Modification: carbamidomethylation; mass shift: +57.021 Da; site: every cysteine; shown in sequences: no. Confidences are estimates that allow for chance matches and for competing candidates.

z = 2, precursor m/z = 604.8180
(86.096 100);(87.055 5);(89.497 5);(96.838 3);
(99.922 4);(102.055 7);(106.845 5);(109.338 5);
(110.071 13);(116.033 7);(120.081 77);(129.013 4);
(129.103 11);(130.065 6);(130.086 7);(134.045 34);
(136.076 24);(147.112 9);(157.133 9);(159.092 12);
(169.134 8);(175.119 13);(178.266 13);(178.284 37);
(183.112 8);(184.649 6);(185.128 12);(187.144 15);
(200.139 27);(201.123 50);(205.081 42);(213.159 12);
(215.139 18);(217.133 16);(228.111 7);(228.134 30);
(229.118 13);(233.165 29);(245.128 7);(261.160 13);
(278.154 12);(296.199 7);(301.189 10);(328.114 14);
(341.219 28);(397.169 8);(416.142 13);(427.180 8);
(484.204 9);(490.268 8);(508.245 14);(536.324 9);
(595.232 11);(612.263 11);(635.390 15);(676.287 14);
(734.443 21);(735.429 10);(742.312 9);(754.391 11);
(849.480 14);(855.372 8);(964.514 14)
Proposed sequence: FPDDVVTFIR
Confidence in the match: 90%
Molecular formula: C57H85N13O16
Calculated monoisotopic mass: 1207.6237 Da
Error: -1.9 ppm
Explained intensity: 31%
Organism: Homo sapiens
Specificity: one end was not made by the enzyme
Order not shown by the fragments: F1-P2, T7-I9
Fragment annotation: 175.119 -> y1, 536.324 -> y4, 635.390 -> y5, 734.443 -> y6, 849.480 -> y7, 964.514 -> y8, 245.128 -> b2, 217.133 -> a2, 328.114 -> int PDD, 427.180 -> int PDDV, 86.096 -> immonium L/I, 120.081 -> immonium F

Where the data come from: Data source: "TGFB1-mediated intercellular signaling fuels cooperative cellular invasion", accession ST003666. The analysed material came from Homo sapiens. Conditions of this sample: material: conditioned medium; strain: leader subpopulation. The protein sample was treated with trypsin for digestion. The instrument was Thermo Orbitrap Fusion Lumos Tribrid, and the fragmentation method was HCD.